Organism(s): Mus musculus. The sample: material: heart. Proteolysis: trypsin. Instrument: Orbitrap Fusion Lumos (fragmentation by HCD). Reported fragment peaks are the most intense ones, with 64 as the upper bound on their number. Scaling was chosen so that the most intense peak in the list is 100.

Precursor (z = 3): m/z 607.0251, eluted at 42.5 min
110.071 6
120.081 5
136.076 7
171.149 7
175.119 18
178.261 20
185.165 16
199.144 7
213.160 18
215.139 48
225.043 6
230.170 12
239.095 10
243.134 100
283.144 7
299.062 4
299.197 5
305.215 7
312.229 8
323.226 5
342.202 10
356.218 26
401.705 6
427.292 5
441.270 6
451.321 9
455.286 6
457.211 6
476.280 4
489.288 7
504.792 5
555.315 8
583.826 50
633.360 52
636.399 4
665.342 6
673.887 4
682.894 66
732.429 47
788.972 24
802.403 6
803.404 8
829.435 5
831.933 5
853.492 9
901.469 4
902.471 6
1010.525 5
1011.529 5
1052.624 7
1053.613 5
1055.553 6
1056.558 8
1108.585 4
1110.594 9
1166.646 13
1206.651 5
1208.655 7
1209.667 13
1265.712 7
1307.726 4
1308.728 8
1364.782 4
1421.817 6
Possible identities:
* IEIVVVGTGNK(tmtpro)TER (prob. 99%)
Elemental formula: C73[13C]7H140N20[15N]2O25; Mass error: -0.0 ppm; Cleavages seen: 10 of 13; Protein: NADH dehydrogenase [ubiquinone] 1 alpha subcomplex assembly factor 3 (Ndufaf3, Q9JKL4); Location: 113-126; Organism: Mus musculus; Neutral mass: 1818.053 Da; Order not shown by the fragments: N10-E13
Fragment ions:
- b2, 243.134
- y10²⁺, 682.894
- y9²⁺, 633.360
- y8²⁺, 583.826
- a2, 215.139
- y11²⁺, 732.429
- b3, 356.218
- y12²⁺, 788.972
- int IV, 213.160
- y1, 175.119
- int IV-CO, 185.165
- y8, 1166.646
- int EIV, 342.202
- y13²⁺, 853.492
- y7²⁺, 555.315
- int IVV, 312.229
- int VV-CO, 171.149
- y9, 1265.712
- int VV, 199.144
- cleaved tag, 305.215
- int EIVV, 441.270
- b4, 455.286
- y6²⁺, 504.792
- a4, 427.292
- y10-H2O²⁺, 673.887
- y5²⁺, 476.280
- y10, 1364.782